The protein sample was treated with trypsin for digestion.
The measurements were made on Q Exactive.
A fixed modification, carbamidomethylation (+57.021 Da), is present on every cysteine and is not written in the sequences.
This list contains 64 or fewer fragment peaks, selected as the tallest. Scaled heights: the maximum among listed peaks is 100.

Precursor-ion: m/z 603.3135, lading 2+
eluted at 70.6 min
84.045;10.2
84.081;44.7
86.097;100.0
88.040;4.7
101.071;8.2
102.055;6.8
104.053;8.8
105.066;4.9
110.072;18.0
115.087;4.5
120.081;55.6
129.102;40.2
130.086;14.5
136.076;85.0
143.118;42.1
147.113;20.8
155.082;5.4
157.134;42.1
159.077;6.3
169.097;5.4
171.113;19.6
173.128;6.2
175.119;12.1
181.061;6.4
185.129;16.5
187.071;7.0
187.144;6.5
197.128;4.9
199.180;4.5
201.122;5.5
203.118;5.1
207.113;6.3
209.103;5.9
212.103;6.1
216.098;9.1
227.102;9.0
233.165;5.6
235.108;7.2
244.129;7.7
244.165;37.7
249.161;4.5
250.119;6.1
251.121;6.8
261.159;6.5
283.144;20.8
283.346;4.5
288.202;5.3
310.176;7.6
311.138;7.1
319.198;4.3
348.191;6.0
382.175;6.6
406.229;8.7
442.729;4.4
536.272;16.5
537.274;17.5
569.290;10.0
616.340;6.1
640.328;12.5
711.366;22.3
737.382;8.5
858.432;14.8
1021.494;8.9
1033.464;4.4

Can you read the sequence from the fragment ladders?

For the precursor at m/z 603.3135 in charge state 2+, the neutral mass is 1204.612 Da.

y ladder from the C-terminus, baseline water + proton = 19.018:
y1 147.113: +128.095 = K
y3 319.198: +172.085 = possibly A + T
y4 406.229: +87.031 = S
y5 569.290: +163.061 = Y
y6 640.328: +71.038 = A
y7 711.366: +71.038 = A
y8 858.432: +147.066 = F
y9 1021.494: +163.062 = Y
Intact peptide (MH+) less the final y ion: 184.13 = possibly A + L/I

The b-ion series, read from the N-terminus, with a start of 1.007 (one proton):
b2 185.129: +184.122 = possibly A + L/I
b3 348.191: +163.062 = Y

Sequence with mass gaps: {184.122}YFAAYS{172.085}K.

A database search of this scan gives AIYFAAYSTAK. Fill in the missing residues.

The gap of 184.122 is AI, calculated 184.121.
The gap of 172.085 is TA, calculated 172.085.
Peptide mass: 1204.613 Da (calculated).

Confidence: firm, 99%
Ion assignments: [(84.08, "immonium K-17"), (86.10, "immonium L/I"), (120.08, "immonium F"), (129.10, "y1-18"), (130.09, "y1-17"), (136.08, "immonium Y"), (147.11, "y1"), (157.13, "a2"), (185.13, "b2"), (201.12, "y2-17"), (207.11, "AY-28 internal"), (235.11, "AY internal"), (283.14, "YF-28 internal"), (311.14, "YF internal"), (319.20, "y3"), (348.19, "b3"), (382.18, "YFA internal"), (406.23, "y4"), (569.29, "y5"), (640.33, "y6"), (711.37, "y7"), (858.43, "y8"), (1021.49, "y9")]